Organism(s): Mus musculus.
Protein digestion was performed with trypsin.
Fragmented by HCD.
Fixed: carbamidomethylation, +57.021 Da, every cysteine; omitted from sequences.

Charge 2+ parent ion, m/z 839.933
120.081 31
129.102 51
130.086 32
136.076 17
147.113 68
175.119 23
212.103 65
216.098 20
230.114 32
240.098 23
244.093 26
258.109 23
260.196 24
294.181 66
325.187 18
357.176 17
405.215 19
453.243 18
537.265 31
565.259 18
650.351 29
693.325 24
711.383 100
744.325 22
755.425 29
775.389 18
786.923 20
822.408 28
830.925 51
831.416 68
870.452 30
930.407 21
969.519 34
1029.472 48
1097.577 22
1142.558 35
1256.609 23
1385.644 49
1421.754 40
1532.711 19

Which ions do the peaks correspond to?
711.383 y12^2+ | 831.416 p-NH3^2+ | 147.113 y1 | 212.103 int(PN) | 830.925 p-H2O^2+ | 129.102 y1-H2O | 1421.754 y12 | 969.519 y8 | 130.086 y1-NH3 | 230.114 a2 | 870.452 y7 | 755.425 y6 | 260.196 y2 | 693.325 b6-NH3 | 240.098 b2-H2O | 258.109 b2 | 1097.577 y9 | 565.259 b5-NH3 | 325.187 int(PNL) | 453.243 int(PNLQ)

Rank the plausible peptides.
QEPNLQVDHMNLLK (secure)
Another precursor seems to contribute: SQQERDWVLNEFK [z=2] - 216.098 b2 | 294.181 y2 | 537.265 y4 | 650.351 y5 | 744.325 b6 | 930.407 b7 | 1029.472 b8 | 1142.558 b9 | 1256.609 b10 | 1385.644 b11 | 1532.711 b12